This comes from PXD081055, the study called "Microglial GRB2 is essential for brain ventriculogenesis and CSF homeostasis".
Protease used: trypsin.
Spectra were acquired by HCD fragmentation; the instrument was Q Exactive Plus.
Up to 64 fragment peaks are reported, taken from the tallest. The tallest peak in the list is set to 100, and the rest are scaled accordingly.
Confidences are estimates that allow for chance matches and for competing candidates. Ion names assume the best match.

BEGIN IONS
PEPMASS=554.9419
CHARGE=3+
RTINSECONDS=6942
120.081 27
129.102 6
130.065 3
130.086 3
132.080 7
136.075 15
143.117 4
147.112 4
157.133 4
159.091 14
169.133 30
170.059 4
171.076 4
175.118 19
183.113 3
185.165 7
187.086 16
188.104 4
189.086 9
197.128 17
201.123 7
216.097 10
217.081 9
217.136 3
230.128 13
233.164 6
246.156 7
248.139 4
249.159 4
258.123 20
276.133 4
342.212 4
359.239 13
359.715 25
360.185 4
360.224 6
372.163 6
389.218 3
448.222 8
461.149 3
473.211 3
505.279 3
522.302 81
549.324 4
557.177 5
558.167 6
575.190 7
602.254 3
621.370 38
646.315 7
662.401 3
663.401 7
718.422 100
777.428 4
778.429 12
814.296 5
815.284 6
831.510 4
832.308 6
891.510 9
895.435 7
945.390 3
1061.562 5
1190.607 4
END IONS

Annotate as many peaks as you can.
y6 at 718.422, y4 at 522.302, y5 at 621.370, int. PV-CO at 169.133, y6^2+ at 359.715, b2 at 258.123, y1 at 175.118, int. PV at 197.128, imm Y at 136.075, imm W at 159.091, a2 at 230.128, y3 at 359.239, int. NT at 216.097, y2 at 246.156, b7 at 832.308, b7-NH3 at 815.284, b3 at 372.163, b7-H2O at 814.296, y9 at 1061.562, y7 at 831.510, y10 at 1190.607, y3-NH3 at 342.212, int. NT-CO at 188.104, int. TEDD at 461.149, y4-NH3 at 505.279, b8 at 945.390, b4 at 473.211, b5 at 602.254

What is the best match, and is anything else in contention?
AWNTEDDLPVYLAR
Reliability: 0.99

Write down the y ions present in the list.
y1, y2, y3, y4, y5, y6, y7, y9 and y10.